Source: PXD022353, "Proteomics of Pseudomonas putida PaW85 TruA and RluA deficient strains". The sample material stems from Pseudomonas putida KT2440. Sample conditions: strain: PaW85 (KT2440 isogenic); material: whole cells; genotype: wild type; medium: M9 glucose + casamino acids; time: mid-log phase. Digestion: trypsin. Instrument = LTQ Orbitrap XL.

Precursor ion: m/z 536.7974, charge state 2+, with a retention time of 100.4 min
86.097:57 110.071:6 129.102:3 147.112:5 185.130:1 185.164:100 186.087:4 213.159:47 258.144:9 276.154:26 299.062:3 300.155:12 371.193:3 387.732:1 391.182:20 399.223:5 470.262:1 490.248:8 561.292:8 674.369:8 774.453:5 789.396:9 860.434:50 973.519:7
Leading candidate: VLADLAVN[Deamidated]EK, probability 99%
Mods: deamidation on N8 | Calculated mass: 1071.5812 Da | Bond coverage: 9 of 9 | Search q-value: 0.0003 | Source protein: Large ribosomal subunit protein bL20 (rplT, Q88K24) | Protein positions: 94-103 | Residues the ladder does not order: none
Fragment ions: y1+ 147.112 | y2+ 276.154 | y3+ 391.182 | y4+ 490.248 | y5+ 561.292 | y6+ 674.369 | y7+ 789.396 | y8+ 860.434 | y9+ 973.519 | b2+ 213.159 | b4+ 399.223 | y1-H2O+ 129.102 | y2-H2O+ 258.144 | a2+ 185.164 | LA internal 185.130 | LAD internal 300.155 | ADLA internal 371.193 | Imm-L/I 86.097